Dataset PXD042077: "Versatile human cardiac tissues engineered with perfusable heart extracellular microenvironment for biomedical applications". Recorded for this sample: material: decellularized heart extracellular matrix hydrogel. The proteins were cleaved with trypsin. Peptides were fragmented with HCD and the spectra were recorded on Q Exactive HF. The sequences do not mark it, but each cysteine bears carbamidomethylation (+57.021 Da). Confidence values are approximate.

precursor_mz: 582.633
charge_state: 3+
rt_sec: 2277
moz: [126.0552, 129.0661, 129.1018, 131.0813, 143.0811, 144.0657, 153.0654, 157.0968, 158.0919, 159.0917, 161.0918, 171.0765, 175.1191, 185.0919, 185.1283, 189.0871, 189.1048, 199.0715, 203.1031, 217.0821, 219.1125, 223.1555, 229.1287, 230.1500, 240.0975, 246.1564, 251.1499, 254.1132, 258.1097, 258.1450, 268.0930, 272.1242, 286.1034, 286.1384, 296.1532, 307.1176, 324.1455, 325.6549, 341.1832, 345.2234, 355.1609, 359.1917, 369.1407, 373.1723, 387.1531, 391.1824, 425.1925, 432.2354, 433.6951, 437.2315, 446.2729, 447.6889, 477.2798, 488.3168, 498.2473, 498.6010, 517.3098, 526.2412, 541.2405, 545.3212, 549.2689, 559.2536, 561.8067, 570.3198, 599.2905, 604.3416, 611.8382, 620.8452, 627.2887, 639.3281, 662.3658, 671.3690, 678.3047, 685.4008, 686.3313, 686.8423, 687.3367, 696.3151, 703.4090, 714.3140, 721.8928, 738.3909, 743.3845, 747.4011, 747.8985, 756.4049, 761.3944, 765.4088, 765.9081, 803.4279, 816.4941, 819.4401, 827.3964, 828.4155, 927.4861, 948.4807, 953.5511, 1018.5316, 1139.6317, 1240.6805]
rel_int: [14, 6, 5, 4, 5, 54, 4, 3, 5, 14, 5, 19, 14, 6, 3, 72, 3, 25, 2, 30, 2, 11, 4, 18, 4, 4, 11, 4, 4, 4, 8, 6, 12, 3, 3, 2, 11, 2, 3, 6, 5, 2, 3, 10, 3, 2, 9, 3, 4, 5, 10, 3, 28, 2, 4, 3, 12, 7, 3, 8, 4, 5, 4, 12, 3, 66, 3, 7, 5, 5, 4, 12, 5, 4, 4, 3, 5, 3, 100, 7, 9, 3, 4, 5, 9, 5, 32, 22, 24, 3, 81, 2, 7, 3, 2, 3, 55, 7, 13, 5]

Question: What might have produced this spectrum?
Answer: DTSTTTWHIVSATVAR
How sure: secure

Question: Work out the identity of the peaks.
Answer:
158.09 → y_1-NH3
159.09 → Imm-W
175.12 → y_1
185.09 → TT-H2O internal
189.09 → a_2
199.07 → b_2-H2O
203.10 → TT internal
217.08 → b_2
223.16 → HI-CO internal
229.13 → y_2-NH3
246.16 → y_2
251.15 → HI internal
258.15 → VSA internal
286.10 → b_3-H2O
296.15 → WH-CO internal
324.15 → WH internal
345.22 → y_3
359.19 → VSAT internal
387.15 → b_4-H2O
391.18 → TSTT internal
425.19 → TWH internal
437.23 → WHI internal
446.27 → y_4
477.28 → y_9^2
517.31 → y_5
526.24 → TTWH internal
561.81 → y_10-NH3^2
570.32 → y_10^2
604.34 → y_6
611.84 → y_11-H2O^2
620.85 → y_11^2
662.37 → y_12-H2O^2
671.37 → y_12^2
685.40 → y_7-H2O
703.41 → y_7
721.89 → y_13^2
756.40 → y_14-H2O^2
765.41 → y_14^2
765.91 → y_14^2+i
816.49 → y_8
953.55 → y_9
1139.63 → y_10
1240.68 → y_11

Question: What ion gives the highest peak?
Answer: m/z 703.4090 is identified as y_7, representing the last 7 residues (VSATVAR), charge 1+.

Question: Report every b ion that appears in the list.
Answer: b2.